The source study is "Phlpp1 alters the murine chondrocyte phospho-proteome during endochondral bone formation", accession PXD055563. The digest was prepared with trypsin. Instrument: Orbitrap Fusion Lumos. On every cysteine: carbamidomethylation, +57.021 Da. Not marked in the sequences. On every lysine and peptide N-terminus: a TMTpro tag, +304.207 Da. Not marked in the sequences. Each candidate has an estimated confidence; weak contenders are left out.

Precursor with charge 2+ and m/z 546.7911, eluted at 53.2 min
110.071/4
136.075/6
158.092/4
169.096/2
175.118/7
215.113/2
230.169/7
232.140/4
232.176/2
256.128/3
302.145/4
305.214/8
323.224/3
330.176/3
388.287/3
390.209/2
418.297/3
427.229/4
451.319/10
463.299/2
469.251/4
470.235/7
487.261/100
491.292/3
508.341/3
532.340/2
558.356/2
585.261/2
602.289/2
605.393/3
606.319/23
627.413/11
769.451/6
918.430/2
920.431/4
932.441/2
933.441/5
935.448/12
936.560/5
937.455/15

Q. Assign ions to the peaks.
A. y1 at 175.118 | y2 at 232.140 | y4 at 390.209 | y5 at 487.261 | y6 at 602.289 | b1 at 491.292 | b2 at 606.319 | y1-17 at 158.092 | y2-17 at 215.113 | y3-17 at 302.145 | y5-18 at 469.251 | y5-17 at 470.235 | y6-17 at 585.261 | a1 at 463.299 | internal-PA at 169.096 | internal-PAS at 256.128 | intact tag at 305.214

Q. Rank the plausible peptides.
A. WDPASGR, 0.99